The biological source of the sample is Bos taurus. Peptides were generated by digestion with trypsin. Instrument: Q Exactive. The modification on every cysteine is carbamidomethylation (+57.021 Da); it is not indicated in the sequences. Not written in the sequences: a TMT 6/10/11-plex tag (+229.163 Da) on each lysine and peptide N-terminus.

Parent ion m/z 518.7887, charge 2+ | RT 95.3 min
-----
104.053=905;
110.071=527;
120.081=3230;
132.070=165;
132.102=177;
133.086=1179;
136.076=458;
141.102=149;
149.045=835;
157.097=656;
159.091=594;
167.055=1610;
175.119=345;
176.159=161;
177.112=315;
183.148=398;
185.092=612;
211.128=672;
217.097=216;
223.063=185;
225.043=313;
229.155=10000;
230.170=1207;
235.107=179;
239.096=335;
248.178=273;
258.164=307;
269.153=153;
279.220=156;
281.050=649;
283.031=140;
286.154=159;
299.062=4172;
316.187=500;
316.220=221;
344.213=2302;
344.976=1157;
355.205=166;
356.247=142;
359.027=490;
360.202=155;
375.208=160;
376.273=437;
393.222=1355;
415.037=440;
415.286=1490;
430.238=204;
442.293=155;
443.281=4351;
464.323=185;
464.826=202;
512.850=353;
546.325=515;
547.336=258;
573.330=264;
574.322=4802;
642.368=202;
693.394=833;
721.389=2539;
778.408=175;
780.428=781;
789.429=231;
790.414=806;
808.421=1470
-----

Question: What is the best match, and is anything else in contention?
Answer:
- NVMFSPL, 0.98

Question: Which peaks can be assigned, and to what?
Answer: 104.053 (imm. M), 120.081 (imm. F), 132.102 (y1), 157.097 (internal SP-28), 185.092 (internal SP), 217.097 (internal FS-18), 229.155 (y2), 230.170 (tag ion), 235.107 (internal FS), 316.187 (y3), 316.220 (a1), 344.213 (b1), 415.286 (a2), 443.281 (b2), 546.325 (a3), 574.322 (b3), 693.394 (a4), 721.389 (b4), 780.428 (a5), 790.414 (b5-18), 808.421 (b5)

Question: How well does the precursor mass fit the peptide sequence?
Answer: The deviation from the calculated m/z of 518.7886 is +0.2 ppm.

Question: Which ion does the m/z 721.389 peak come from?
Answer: It is b4 at m/z 721.389: the first 4 residues (NVMF), charge 1+.

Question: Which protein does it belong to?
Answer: Serpin A3-3 (SERPINA3-3, Q3ZEJ6), residues 66 to 72 (not unique: other genes encoding it, 2).